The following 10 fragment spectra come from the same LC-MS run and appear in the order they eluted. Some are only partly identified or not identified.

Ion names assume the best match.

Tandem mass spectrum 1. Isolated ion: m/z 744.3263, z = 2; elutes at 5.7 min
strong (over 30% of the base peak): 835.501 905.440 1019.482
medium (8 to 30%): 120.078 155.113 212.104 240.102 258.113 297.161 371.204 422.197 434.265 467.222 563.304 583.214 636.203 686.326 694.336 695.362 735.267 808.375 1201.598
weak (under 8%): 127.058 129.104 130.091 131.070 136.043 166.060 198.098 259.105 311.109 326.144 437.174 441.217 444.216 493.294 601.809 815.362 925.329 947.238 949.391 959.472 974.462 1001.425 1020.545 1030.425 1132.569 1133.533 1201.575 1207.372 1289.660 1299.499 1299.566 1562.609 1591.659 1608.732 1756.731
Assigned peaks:
ion	m/z
y4	434.27
y5 +E	563.30
y6 +M	694.34
y8 +PN	905.44
y9 +N	1019.48
y10 +L	1132.57
y11 +S[Phospho]	1299.57
b5	583.21
y8-H2O++	444.22
y11-H3PO4	1201.60
int(NP)	212.10
int(NPN)	326.14
Putative peptide: TSS[Phospho]LNPNMESSLK [very likely] / TS[Phospho]SLNPNMESSLK [long shot]
Mods: phosphorylation on S3 | Formula: C57H99N16O26PS | Share of listed intensity explained: 41% | Observed mass: 1486.638 Da

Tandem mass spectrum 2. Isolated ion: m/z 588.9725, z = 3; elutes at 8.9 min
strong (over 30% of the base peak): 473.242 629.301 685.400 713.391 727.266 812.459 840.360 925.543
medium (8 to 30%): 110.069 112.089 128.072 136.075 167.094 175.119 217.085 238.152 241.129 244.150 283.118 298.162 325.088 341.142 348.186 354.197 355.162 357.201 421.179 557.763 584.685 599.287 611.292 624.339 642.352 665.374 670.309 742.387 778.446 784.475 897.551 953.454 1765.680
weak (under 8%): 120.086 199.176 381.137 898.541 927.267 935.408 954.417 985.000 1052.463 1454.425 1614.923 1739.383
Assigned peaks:
ion	m/z
y1 +R	175.12
y4 +PNS	473.24
y6 +SS[Phospho]	727.27
y7 +L	840.36
y8 +L	953.45
b6	642.35
b7 +A	713.39
b7++	357.20
b8 +V	812.46
b9 +L	925.54
y6-H3PO4	629.30
y7-H3PO4	742.39
b2-NH3	241.13
b6-H2O	624.34
a7	685.40
a9	897.55
Putative peptide: TRPVTSAVLLSS[Phospho]PNSR [likely] / TRPVTSAVLLS[Phospho]SPNSR [long shot]
Observed mass: 1763.896 Da

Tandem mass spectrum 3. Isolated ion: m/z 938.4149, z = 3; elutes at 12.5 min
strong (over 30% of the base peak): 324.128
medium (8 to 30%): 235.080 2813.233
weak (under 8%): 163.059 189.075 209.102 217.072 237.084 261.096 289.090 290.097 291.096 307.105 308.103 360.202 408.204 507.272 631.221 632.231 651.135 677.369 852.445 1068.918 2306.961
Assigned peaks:
ion	m/z
y4	360.20
y9	852.45
y20++	1068.92
y22 +GL	2306.96
b2 +AH	209.10
b5 +GAA	408.20
b6 +V	507.27
b8 +GL	677.37
prec	2813.23
Putative peptide: AHGAAVGLPTEEDM[Oxidation]GNS[Phospho]EVGHNALGAGR [toss-up] / AHGAAVGLPT[Phospho]EEDM[Oxidation]GNSEVGHNALGAGR [long shot]
Observed mass: 2812.223 Da

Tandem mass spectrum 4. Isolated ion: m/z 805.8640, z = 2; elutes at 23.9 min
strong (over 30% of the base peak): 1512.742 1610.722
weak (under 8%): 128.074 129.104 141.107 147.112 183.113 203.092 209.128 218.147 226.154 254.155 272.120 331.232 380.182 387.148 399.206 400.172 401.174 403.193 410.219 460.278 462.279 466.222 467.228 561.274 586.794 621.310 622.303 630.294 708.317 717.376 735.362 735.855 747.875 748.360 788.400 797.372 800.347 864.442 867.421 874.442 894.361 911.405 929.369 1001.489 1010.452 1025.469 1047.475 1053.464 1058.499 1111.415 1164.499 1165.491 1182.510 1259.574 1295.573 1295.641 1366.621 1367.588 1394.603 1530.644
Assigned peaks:
ion	m/z
y1 +K	147.11
y2 +A	218.15
y3 +L	331.23
y4 +E	460.28
y7 +DAA	717.38
y8 +F	864.44
y9 +H	1001.49
y11++ +NG	586.79
y12++ +S	630.29
b8	894.36
y12-H2O++	621.31
b9-H3PO4	911.41
b11-H3PO4	1053.46
b12-H3PO4	1182.51
b14-H3PO4	1366.62
prec	1610.72
Putative peptide: AS[Phospho]LSNGHFDAAELAK [likely] / ASLS[Phospho]NGHFDAAELAK [long shot]
Observed mass: 1609.713 Da

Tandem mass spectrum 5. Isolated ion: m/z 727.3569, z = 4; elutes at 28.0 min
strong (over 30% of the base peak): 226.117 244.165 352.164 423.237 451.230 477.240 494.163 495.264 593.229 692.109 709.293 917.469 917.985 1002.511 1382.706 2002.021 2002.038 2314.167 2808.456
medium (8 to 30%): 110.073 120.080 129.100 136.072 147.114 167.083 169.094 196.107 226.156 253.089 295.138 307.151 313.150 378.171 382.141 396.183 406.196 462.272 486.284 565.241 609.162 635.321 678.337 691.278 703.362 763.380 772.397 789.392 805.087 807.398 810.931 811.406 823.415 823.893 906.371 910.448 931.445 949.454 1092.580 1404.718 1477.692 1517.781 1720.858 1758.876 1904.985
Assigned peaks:
ion	m/z
y1 +K	147.11
y2 +P	244.17
y4 +EL	486.28
y8	910.45
y15	1720.86
y16++ +I	917.47
y17 +A	1904.99
y18 +P	2002.04
y21 +PSQ	2314.17
y22+++ +V	805.09
b4	494.16
b5 +V	593.23
y2-H2O	226.16
b4-H3PO4	396.18
b5-H3PO4	495.26
b8-H3PO4	807.40
int(PSQ-H2O)	295.14
int(PSQ)	313.15
immonium H	110.07
Putative peptide: TS[Phospho]PQVPSQPAISNRPQLDTAHDELPK [likely] / T[Phospho]SPQVPSQPAISNRPQLDTAHDELPK [long shot]
Observed mass: 2905.398 Da

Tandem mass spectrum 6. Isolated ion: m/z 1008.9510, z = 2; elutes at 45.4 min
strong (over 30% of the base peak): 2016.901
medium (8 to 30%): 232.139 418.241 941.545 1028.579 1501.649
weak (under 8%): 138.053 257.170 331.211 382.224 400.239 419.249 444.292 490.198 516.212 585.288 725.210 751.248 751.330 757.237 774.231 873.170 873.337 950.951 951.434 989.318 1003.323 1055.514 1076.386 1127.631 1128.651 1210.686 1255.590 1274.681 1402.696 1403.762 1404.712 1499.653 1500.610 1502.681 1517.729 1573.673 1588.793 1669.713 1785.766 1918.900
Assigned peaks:
ion	m/z
y2 +GR	232.14
y3 +V	331.21
y4 +L	444.29
y9	941.55
y10 +S	1028.58
y11 +V	1127.63
y12 +M[Oxidation]	1274.68
y15 +ANE	1588.79
b9	989.32
b17	1785.77
y12-CH4SO	1210.69
b6-H3PO4	516.21
b7-H2O	725.21
prec	2016.90
int(NEM[Oxidation]V)	490.20
Putative peptide: S[Phospho]SSSANEM[Oxidation]VSPSDVVLVGR [long shot] / SSSS[Phospho]ANEM[Oxidation]VSPSDVVLVGR [long shot] / SSS[Phospho]SANEM[Oxidation]VSPSDVVLVGR [long shot] / SS[Phospho]SSANEM[Oxidation]VSPSDVVLVGR [long shot]
Observed mass: 2015.887 Da

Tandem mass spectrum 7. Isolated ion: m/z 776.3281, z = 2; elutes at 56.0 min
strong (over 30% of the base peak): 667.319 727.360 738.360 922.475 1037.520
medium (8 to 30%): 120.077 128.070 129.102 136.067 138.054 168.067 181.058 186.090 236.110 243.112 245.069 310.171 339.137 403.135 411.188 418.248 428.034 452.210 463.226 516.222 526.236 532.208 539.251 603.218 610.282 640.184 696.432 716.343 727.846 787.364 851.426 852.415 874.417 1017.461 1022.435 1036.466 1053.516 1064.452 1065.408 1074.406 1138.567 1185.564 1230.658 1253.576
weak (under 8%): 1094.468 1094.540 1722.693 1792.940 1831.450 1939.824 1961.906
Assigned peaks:
ion	m/z
y4	463.23
y6 +GF	667.32
y7 +A	738.36
y8 +L	851.43
y9 +A	922.48
y10 +D	1037.52
y12-H3PO4	1253.58
b5-H3PO4	532.21
b8-H3PO4	787.36
Putative peptide: SLS[Phospho]M[Oxidation]DALAGFNSSR [toss-up] / S[Phospho]LSM[Oxidation]DALAGFNSSR [toss-up]
Observed mass: 1550.642 Da

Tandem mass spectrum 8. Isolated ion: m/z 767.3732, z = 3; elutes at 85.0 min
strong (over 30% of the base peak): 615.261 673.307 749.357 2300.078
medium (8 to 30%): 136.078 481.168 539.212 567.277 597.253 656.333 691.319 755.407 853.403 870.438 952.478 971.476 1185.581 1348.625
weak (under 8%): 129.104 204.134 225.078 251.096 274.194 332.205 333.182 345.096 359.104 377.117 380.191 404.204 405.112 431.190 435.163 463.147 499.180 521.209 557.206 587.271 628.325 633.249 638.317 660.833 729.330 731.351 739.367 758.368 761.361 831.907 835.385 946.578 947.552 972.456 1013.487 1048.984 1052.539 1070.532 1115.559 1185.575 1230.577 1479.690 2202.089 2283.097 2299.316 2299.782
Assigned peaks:
ion	m/z
y2 +GK	204.13
y3 +E	333.18
y5 +YA	567.28
y6 +A	638.32
y7 +T	739.37
y8 +N	853.40
y9 +V	952.48
y11 +DY	1230.58
b3 +LEH	380.19
b5 +YI	656.33
b6 +V	755.41
b7 +D	870.44
b8 +T	971.48
b9 +V	1070.53
b10 +D	1185.58
b11 +Y	1348.63
b14++ +VNT	831.91
b18++	1048.98
y1-H2O	129.10
y8-H2O	835.39
b9-H2O	1052.54
prec-H2O+++	761.36
immonium Y	136.08
Putative peptide: LEHYIVDTVDYVNTAYAEGK [near certain]
Mods: none | Formula: C104H154N24O35 | Share of listed intensity explained: 29% | Observed mass: 2299.098 Da

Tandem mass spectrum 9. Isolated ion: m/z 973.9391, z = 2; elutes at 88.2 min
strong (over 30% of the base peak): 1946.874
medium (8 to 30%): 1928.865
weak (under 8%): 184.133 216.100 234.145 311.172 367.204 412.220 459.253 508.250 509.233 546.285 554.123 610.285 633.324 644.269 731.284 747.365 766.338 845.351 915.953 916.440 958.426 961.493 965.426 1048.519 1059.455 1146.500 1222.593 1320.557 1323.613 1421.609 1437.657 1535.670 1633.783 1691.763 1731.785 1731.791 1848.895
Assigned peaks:
ion	m/z
y2 +SK	234.15
y6	644.27
y7 +S	731.28
y8 +N	845.35
y9 +L	958.43
y10 +T	1059.46
y11 +S	1146.50
y13 +SS	1320.56
y14 +T	1421.61
y15 +N	1535.67
y17 +PV	1731.79
b2 +QS	216.10
b4 +PV	412.22
y5-H3PO4	459.25
y6-H3PO4	546.29
y7-H3PO4	633.32
y8-H3PO4	747.37
y10-H3PO4	961.49
y11-H3PO4	1048.52
y13-H3PO4	1222.59
y14-H3PO4	1323.61
y15-H3PO4	1437.66
y17-H3PO4	1633.78
b5-H2O	508.25
b5-NH3	509.23
b6-NH3	610.29
prec-NH3++	965.43
prec	1946.87
int(PVN)	311.17
Putative peptide: QSPVNTSSSTLNSSGS[Phospho]VSK [likely] / QSPVNTSSSTLNSS[Phospho]GSVSK [long shot]
Observed mass: 1945.864 Da

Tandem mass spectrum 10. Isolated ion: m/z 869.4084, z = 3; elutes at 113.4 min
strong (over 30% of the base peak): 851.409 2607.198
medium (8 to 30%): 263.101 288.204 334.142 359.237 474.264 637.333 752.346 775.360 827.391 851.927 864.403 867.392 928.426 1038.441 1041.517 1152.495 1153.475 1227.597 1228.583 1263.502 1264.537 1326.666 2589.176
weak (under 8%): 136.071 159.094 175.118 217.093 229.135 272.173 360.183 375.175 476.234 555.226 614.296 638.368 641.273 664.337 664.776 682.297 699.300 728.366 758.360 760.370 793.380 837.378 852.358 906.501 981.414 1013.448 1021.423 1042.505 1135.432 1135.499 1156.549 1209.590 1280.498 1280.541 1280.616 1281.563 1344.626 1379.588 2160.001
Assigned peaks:
ion	m/z
y1 +R	175.12
y2 +I	288.20
y3 +A	359.24
y4 +D	474.26
y5 +Y	637.33
y6 +D	752.35
y7 +D	867.39
y8 +N	981.41
y9 +G	1038.44
y10 +N	1152.50
y11 +Q	1280.54
y18	2160.00
y19+++ +L	758.36
b2 +FD	263.10
b3 +A	334.14
b7	827.39
b8 +T	928.43
b9 +I	1041.52
b10 +W	1227.60
b10++	614.30
b11 +V	1326.67
y9-NH3	1021.42
y11-NH3	1263.50
b10-H2O	1209.59
immonium W	159.09
Putative peptide: FDALGWHTIWVQNGNDDYDAIR [near certain]
Mods: none | Formula: C118H164N32O36 | Share of listed intensity explained: 42% | Observed mass: 2605.203 Da

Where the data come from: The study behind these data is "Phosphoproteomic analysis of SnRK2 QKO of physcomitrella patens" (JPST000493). Experimental condition: organism: Physcomitrella patens. The peptides result from digestion with trypsin. The data come from TripleTOF 5600.